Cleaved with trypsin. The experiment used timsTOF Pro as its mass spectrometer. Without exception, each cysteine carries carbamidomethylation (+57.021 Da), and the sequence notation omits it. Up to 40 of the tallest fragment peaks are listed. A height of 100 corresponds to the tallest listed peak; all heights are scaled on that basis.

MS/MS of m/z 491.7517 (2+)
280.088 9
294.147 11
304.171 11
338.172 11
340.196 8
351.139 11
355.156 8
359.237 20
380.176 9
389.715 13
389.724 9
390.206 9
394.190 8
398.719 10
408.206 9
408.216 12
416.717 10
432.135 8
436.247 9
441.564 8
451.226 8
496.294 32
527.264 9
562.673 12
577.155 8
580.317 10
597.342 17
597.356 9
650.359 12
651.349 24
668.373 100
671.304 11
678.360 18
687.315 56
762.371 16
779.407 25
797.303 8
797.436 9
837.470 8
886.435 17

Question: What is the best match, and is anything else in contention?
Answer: DAQATHLAR [almost certain]

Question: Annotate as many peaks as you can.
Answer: y3 359.237; y7-H2O^2+ 389.715; y7-NH3^2+ 390.206; y7^2+ 398.719; y4 496.294; y5-NH3 580.317; y5 597.342; y6-NH3 651.349; y6 668.373; y7-NH3 779.407

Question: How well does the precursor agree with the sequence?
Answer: m/z calculated: 491.7569. Resulting error: -10.5 ppm.